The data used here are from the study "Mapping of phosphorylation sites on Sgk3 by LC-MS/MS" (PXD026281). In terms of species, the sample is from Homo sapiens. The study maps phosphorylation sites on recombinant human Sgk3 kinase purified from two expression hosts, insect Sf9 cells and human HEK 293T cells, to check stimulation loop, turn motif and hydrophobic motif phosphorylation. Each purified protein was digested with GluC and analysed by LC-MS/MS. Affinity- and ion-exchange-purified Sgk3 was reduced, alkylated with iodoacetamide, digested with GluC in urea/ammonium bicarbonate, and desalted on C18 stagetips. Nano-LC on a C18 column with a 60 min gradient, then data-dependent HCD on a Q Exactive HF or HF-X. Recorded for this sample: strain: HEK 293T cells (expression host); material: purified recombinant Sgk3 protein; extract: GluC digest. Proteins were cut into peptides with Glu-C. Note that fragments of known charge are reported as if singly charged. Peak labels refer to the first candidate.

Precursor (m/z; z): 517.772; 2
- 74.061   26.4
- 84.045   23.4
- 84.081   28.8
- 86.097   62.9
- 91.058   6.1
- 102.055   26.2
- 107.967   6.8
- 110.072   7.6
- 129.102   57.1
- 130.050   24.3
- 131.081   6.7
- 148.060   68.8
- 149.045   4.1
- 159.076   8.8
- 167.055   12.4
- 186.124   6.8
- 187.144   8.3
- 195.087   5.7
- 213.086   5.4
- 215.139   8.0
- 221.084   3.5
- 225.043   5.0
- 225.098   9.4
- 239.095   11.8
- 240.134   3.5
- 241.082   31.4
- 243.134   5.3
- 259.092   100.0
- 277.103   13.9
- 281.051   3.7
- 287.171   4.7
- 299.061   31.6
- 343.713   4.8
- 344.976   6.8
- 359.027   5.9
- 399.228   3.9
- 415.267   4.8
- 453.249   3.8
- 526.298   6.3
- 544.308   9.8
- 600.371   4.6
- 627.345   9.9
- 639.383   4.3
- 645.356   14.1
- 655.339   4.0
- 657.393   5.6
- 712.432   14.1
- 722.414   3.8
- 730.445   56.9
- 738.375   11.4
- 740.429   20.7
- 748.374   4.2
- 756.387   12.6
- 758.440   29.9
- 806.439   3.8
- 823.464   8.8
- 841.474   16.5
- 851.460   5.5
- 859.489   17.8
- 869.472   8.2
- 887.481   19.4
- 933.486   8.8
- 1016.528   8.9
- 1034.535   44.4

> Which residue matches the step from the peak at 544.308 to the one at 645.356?
The observed gap, 101.048, agrees with the residue mass of threonine (T), 101.048.

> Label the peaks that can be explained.
148.060 y1 +E, 277.103 y2 +E, 748.374 y6, 933.486 y8 +GK, 159.076 b2 +TG, 287.171 b3 +K, 415.267 b4 +K, 544.308 b5 +E, 645.356 b6 +T, 758.440 b7 +I, 887.481 b8 +E, 130.050 y1-H2O, 259.092 y2-H2O, 526.298 b5-H2O, 627.345 b6-H2O, 740.429 b7-H2O, 869.472 b8-H2O, 74.061 a1, 131.081 a2, 730.445 a7, 859.489 a8, 1034.535 precursor, 186.124 int(GK), 187.144 int(TI-CO), 215.139 int(TI), 243.134 int(IE), 84.045 imm(E-H2O), 84.081 imm(K-NH3), 86.097 imm(L/I), 102.055 imm(E)

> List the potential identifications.
TGKKETIEE
P(correct): 0.99